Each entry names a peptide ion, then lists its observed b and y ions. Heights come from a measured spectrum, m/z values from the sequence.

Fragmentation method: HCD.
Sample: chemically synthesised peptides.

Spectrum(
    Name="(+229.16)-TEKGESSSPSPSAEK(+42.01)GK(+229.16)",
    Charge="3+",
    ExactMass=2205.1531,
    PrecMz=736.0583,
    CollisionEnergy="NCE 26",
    peaks=[
    (302.205, 60, "y3 2+"),
    (366.726, 30, "y4 2+"),
    (376.276, 80, "y1"),
    (402.245, 50, "y5 2+"),
    (431.229, 20, "b6 2+"),
    (433.297, 600, "y2"),
    (445.761, 10, "y6 2+"),
    (494.287, 1000, "y7 2+"),
    (518.261, 80, "b8 2+"),
    (537.803, 30, "y8 2+"),
    (566.788, 30, "b9 2+"),
    (586.330, 740, "y9 2+"),
    (588.355, 30, "b3"),
    (603.403, 260, "y3"),
    (610.304, 190, "b10 2+"),
    (629.846, 110, "y10 2+"),
    (658.830, 30, "b11 2+"),
    (673.362, 30, "y11 2+"),
    (702.346, 70, "b12 2+"),
    (716.878, 30, "y12 2+"),
    (732.445, 240, "y4"),
    (737.865, 100, "b13 2+"),
    (774.419, 60, "b5"),
    (802.386, 90, "b14 2+"),
    (803.482, 100, "y5"),
    (861.452, 40, "b6"),
    (887.439, 100, "b15 2+"),
    (890.514, 80, "y6"),
    (915.950, 20, "b16 2+"),
    (948.484, 90, "b7"),
    (987.567, 270, "y7"),
    (1035.516, 370, "b8"),
    (1074.599, 70, "y8"),
    (1171.652, 140, "y9"),
    (1219.600, 270, "b10"),
    (1403.685, 10, "b12")
]
)

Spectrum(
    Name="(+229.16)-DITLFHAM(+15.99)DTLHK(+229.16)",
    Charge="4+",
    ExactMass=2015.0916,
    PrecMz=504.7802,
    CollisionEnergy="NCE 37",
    peaks=[
    (257.171, 920, "y2 2+"),
    (313.713, 90, "y3 2+"),
    (345.197, 160, "b1"),
    (364.237, 130, "y4 2+"),
    (376.276, 1000, "y1"),
    (399.880, 120, "y8 3+"),
    (421.750, 90, "y5 2+"),
    (448.903, 50, "y9 3+"),
    (458.281, 280, "b2"),
    (478.774, 310, "b6 2+"),
    (495.268, 50, "y6 2+"),
    (513.335, 840, "y2"),
    (514.292, 180, "b7 2+"),
    (530.787, 210, "y7 2+"),
    (559.329, 710, "b3"),
    (587.810, 100, "b8 2+"),
    (599.316, 180, "y8 2+"),
    (626.419, 120, "y3"),
    (645.323, 220, "b9 2+"),
    (672.413, 740, "b4"),
    (672.850, 60, "y9 2+"),
    (695.847, 100, "b10 2+"),
    (727.466, 60, "y4"),
    (729.392, 20, "y10 2+"),
    (752.389, 20, "b11 2+"),
    (779.916, 10, "y11 2+"),
    (819.481, 610, "b5"),
    (842.493, 70, "y5"),
    (956.540, 40, "b6"),
    (989.529, 20, "y6"),
    (1027.577, 10, "b7"),
    (1060.566, 20, "y7")
]
)

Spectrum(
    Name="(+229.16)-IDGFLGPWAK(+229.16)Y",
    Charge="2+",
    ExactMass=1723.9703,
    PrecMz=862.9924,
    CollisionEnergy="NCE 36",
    peaks=[
    (343.254, 360, "b1"),
    (458.281, 1000, "b2"),
    (515.303, 330, "b3"),
    (539.339, 450, "y2"),
    (610.376, 490, "y3"),
    (662.371, 970, "b4"),
    (772.456, 330, "b10 2+"),
    (775.455, 640, "b5"),
    (796.456, 110, "y4"),
    (832.477, 670, "b6"),
    (893.508, 560, "y5"),
    (929.529, 60, "b7"),
    (950.530, 940, "y6"),
    (1063.614, 410, "y7"),
    (1115.609, 260, "b8"),
    (1186.646, 240, "b9"),
    (1210.682, 80, "y8"),
    (1267.704, 420, "y9"),
    (1382.731, 290, "y10")
]
)

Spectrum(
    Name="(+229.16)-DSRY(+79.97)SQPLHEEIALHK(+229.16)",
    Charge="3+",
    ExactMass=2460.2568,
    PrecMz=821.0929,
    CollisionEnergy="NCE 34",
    peaks=[
    (257.171, 90, "y2 2+"),
    (313.713, 30, "y3 2+"),
    (345.197, 320, "b1"),
    (349.232, 30, "y4 2+"),
    (376.276, 760, "y1"),
    (405.774, 30, "y5 2+"),
    (432.229, 20, "b2"),
    (470.295, 40, "y6 2+"),
    (513.335, 1000, "y2"),
    (523.729, 260, "b6 2+"),
    (534.816, 60, "y7 2+"),
    (572.255, 160, "b7 2+"),
    (588.330, 30, "b3"),
    (603.346, 200, "y8 2+"),
    (626.419, 440, "y3"),
    (628.797, 250, "b8 2+"),
    (697.327, 330, "b9 2+"),
    (697.456, 550, "y4"),
    (708.414, 110, "y10 2+"),
    (761.848, 330, "b10 2+"),
    (810.540, 240, "y5"),
    (826.369, 640, "b11 2+"),
    (882.911, 200, "b12 2+"),
    (918.430, 220, "b13 2+"),
    (939.582, 220, "y6"),
    (974.972, 80, "b14 2+"),
    (1046.451, 130, "b6"),
    (1059.041, 50, "y15 2+"),
    (1068.625, 180, "y7"),
    (1205.684, 70, "y8"),
    (1256.587, 90, "b8")
]
)

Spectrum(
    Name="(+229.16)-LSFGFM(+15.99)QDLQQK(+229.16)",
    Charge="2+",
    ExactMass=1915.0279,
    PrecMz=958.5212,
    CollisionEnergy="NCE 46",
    peaks=[
    (343.254, 1000, "b1"),
    (376.276, 660, "y1"),
    (430.286, 870, "b2"),
    (504.334, 370, "y2"),
    (577.355, 260, "b3"),
    (632.393, 140, "y3"),
    (634.376, 480, "b4"),
    (745.477, 160, "y4"),
    (781.445, 220, "b5"),
    (860.504, 40, "y5"),
    (988.562, 20, "y6")
]
)